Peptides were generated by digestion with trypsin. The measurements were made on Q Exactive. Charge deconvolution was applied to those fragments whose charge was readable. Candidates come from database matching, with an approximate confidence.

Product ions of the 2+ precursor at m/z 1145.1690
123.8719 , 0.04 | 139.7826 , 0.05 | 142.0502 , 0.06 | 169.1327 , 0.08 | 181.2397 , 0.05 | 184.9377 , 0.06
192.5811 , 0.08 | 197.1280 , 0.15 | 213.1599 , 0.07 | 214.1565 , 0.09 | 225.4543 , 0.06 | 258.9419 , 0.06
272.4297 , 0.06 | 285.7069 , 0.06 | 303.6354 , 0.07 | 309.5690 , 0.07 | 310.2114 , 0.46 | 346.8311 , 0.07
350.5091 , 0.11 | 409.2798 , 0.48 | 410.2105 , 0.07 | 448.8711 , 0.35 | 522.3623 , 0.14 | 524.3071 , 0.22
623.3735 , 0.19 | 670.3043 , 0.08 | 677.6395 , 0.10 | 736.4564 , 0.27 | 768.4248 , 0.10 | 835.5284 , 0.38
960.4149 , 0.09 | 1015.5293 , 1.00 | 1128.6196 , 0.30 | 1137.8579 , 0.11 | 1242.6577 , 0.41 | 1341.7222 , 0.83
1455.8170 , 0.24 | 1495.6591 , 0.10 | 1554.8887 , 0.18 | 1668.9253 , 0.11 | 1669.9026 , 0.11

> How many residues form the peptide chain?
21 amino acid residues.

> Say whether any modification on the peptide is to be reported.
No, none to report.

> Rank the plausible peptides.
VLPVIVDVIVNLPDETEAILK (0.99)

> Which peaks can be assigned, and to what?
1015.5293 y_9, 1341.7222 y_12, 409.2798 b_4, 310.2114 b_3, 1242.6577 y_11, 835.5284 b_8, 1128.6196 y_10, 736.4564 b_7, 524.3071 int. PVIVD, 623.3735 int. PVIVDV, 197.1280 int. PV, 522.3623 b_5, 1668.9253 y_15, 169.1327 int. PV-CO, 213.1599 b_2